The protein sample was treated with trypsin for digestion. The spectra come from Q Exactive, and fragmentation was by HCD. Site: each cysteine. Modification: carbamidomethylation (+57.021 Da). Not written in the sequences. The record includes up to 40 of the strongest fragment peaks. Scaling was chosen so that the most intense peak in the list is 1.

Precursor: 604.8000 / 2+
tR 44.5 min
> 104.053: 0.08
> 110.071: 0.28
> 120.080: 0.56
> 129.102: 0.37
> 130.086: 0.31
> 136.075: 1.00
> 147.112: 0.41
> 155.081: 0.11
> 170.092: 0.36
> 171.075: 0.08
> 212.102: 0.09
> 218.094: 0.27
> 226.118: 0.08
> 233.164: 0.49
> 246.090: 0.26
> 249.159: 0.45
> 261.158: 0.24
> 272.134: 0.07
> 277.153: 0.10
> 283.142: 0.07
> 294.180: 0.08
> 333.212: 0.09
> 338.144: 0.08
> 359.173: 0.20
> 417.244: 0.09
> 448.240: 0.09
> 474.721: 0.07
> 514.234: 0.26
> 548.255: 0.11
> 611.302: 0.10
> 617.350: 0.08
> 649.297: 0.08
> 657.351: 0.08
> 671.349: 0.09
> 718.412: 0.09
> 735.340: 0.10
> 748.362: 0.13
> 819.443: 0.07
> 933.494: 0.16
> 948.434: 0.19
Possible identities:
- LFAEHYDSVK | 99%
Modified residues: none | Chemical formula: C56H81N13O17 | Precursor mass error: -1.6 ppm | Intensity explained: 57% | Bonds covered: 7 of 9 | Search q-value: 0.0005 | Observed mass: 1207.585 Da
Peak labels: Imm-H = 110.07 | Imm-F = 120.08 | y1-18 = 129.10 | y1-17 = 130.09 | Imm-Y = 136.08 | y1 = 147.11 | a2 = 233.16 | b2 = 261.16 | y3 = 333.21 | int(AEH) = 338.14 | y4 = 448.24 | y8(2+) = 474.72 | y9(2+) = 548.26 | y5 = 611.30 | y6 = 748.36 | y8 = 948.43